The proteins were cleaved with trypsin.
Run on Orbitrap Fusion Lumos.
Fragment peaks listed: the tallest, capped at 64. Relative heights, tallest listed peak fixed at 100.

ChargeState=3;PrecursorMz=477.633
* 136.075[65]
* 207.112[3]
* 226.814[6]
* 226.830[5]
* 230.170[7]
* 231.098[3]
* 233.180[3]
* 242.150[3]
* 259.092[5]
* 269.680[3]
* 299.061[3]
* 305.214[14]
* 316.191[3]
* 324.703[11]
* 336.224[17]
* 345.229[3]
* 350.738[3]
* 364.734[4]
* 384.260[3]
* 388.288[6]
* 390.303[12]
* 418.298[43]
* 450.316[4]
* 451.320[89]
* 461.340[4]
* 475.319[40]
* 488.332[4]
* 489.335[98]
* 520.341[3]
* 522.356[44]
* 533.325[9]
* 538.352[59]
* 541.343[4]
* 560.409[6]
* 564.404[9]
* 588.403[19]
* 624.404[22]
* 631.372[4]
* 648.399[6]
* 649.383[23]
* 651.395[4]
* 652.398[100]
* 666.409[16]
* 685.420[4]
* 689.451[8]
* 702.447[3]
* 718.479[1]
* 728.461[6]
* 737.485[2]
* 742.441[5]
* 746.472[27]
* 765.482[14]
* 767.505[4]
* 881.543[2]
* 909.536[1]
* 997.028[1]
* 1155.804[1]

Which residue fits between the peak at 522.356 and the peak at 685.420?
Here the gap is 163.064, a match for tyrosine (Y) with its residue mass of 163.063.

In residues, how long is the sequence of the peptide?
A total of 8 residues.

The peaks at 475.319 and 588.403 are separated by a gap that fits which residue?
A residue mass of 113.084, that of leucine or isoleucine (L/I), matches the observed gap of 113.084.

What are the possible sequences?
[TMTpro]-LGLTGYAK[TMTpro], 0.99

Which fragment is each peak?
136.075 [Imm-Y], 305.214 [whole tag], 390.303 [a1], 418.298 [b1], 451.320 [y1], 475.319 [b2], 522.356 [y2], 560.409 [a3], 588.403 [b3], 685.420 [y3], 689.451 [b4], 718.479 [a5], 728.461 [b5-H2O], 742.441 [y4], 746.472 [b5], 881.543 [a6], 909.536 [b6]

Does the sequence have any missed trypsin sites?
Zero missed sites.

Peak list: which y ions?
y1, y2, y3 and y4.